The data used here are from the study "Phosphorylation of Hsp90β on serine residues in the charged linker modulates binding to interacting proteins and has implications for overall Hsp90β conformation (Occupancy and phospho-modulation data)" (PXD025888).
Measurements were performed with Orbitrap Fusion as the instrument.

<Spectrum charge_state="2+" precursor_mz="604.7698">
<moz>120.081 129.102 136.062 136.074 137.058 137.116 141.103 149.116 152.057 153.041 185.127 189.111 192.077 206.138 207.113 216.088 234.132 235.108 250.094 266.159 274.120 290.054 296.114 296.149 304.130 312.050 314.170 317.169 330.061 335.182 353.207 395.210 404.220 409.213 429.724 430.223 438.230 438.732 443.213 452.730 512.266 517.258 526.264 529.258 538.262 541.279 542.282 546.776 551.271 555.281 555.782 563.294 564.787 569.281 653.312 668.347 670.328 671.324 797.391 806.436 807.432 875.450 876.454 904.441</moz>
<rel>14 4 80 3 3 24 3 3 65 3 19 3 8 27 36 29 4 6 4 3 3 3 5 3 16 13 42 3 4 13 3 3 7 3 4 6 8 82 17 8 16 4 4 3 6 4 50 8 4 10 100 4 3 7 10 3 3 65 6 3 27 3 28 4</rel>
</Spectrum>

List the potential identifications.
SFS[Phospho]K[Label:13C(6)15N(2)]EVEER[Label:13C(6)15N(4)]
Assignment confidence: 99%
Not ruled out: none close

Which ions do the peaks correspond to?
| m/z | ion |
|---|---|
| 555.78 | prec-H3PO4++ |
| 438.73 | y7-H3PO4++ |
| 671.32 | y5 |
| 542.28 | y4 |
| 314.17 | y2 |
| 207.11 | a2 |
| 876.45 | y7-H3PO4 |
| 807.43 | y6 |
| 185.13 | y1 |
| 443.21 | y3 |
| 512.27 | y8-H3PO4++ |
| 304.13 | b3-H3PO4 |
| 120.08 | immonium F |
| 653.31 | y5-H2O |
| 404.22 | y6++ |
| 569.28 | b5-H3PO4 |
| 235.11 | b2 |
| 797.39 | b7-H3PO4 |
| 668.35 | b6-H3PO4 |
| 266.16 | K[Label:13C(6)15N(2)]E internal |

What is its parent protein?
Eukaryotic translation initiation factor 4 gamma 1 (EIF4G1, Q04637), residues 1185 to 1193.

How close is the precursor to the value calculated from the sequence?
+0.8 ppm, based on a calculated m/z of 604.7693.

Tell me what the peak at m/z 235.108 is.
The annotation at m/z 235.108 is b2, which stands for the first 2 residues (SF), charge 1+.

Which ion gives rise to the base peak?
m/z 555.782 corresponds to prec-H3PO4++, i.e. the whole peptide after loss of phosphoric acid.